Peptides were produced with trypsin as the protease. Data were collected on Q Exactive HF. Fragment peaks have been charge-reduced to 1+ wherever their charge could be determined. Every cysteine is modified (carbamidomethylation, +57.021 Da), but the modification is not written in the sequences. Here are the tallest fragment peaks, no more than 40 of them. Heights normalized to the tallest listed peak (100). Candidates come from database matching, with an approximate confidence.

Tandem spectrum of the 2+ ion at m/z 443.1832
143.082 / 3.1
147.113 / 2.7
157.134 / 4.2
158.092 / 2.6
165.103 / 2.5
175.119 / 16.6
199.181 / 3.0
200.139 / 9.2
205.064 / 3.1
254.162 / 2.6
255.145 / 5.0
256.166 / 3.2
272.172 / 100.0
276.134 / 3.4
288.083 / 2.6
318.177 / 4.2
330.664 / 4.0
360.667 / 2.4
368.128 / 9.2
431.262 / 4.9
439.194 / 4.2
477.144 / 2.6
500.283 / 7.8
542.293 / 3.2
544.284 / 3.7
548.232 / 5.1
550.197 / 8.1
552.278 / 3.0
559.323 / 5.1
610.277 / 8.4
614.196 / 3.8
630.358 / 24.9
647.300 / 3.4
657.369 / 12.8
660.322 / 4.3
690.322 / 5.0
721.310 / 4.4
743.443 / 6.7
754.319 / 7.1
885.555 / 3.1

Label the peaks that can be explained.
175.119 = y1, 272.172 = y2, 205.064 = b2, 368.128 = b3, 614.196 = b5, 158.092 = y1-NH3, 254.162 = y2-H2O, 255.145 = y2-NH3, 550.197 = b5-CH4SO

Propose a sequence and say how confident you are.
* M[+15.9949]GYMDPR	strong, 85%
* MGYM[+15.9949]DPR	very weak, 15%
These differ only in where the modification sits.